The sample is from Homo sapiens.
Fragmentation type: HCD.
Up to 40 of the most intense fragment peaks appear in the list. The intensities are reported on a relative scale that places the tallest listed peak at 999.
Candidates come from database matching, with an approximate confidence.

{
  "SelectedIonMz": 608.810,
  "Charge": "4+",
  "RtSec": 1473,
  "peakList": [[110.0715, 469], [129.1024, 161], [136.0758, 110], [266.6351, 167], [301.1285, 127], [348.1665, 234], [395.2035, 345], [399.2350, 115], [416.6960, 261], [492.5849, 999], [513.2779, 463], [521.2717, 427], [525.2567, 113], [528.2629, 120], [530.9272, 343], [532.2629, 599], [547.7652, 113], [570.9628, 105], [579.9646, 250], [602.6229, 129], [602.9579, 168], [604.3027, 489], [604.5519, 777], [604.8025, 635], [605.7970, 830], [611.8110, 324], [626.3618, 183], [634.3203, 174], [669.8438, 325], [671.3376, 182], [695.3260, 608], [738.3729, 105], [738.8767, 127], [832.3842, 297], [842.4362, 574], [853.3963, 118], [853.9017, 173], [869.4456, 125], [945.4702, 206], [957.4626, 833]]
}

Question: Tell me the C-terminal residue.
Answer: Arginine, R.

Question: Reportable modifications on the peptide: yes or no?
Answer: None.

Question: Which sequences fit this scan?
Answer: RLENITDDHKHQIHYHYGR
Estimated confidence: good, 90%

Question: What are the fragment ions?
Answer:
  110.07 H immonium
  136.08 Y immonium
  266.64 y_4^2
  301.13 internal-HY
  348.17 y_5^2
  395.20 y_3
  399.24 b_3
  416.70 y_6^2
  492.58 y_11^3
  513.28 b_4
  530.93 y_12^3
  532.26 y_4
  547.77 b_9^2
  579.96 b_14^3
  602.96 y_14^3
  604.30 precursor-H2O^4
  604.55 precursor-NH3^4
  604.80 precursor-NH3^4 isotope
  605.80 y_9^2
  611.81 b_10^2
  626.36 b_5
  634.32 b_15^3
  669.84 y_10^2
  671.34 b_11-H2O^2
  695.33 y_5
  738.37 y_11^2
  738.88 y_11^2 isotope
  832.38 y_6
  842.44 b_7
  853.40 y_13^2
  853.90 y_13^2 isotope
  869.45 b_14^2
  945.47 y_7
  957.46 b_8

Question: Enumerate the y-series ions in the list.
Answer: y3, y4, y5, y6, y7, y9, y10, y11, y12, y13 and y14.